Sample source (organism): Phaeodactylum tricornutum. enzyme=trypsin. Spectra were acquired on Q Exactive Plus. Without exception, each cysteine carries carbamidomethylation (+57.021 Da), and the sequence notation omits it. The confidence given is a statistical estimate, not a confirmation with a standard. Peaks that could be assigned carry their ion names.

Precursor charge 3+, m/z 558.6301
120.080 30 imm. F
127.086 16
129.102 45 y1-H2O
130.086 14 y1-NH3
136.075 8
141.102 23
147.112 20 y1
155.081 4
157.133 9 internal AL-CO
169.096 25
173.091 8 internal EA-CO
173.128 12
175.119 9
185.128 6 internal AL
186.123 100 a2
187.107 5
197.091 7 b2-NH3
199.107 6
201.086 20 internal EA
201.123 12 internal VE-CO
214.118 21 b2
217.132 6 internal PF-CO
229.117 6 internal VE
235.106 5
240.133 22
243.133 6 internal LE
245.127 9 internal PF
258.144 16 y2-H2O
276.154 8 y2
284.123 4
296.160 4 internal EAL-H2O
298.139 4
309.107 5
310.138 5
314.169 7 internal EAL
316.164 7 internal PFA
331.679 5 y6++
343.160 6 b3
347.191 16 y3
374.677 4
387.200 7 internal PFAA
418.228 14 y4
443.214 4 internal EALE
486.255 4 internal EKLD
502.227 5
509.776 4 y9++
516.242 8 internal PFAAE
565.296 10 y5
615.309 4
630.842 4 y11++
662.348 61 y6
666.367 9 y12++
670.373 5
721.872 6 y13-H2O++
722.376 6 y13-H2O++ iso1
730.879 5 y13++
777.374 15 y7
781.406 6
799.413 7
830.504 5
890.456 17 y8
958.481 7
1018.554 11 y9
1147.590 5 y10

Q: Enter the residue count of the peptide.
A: Its length is 15 residues.

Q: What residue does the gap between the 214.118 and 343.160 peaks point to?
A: They sit 129.042 apart, and that matches glutamate (E) (residue mass 129.043).

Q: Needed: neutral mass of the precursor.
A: Computed: 1672.868 Da. Method: (m/z − 1.00728) × 3.

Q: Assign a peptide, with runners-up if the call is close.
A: NVEALEKLDPFAAEK - high, 99%

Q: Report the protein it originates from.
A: Large ribosomal subunit protein uL4 C-terminal domain-containing protein (PHATRDRAFT_51018, B7G1Y6), residues 336 to 350.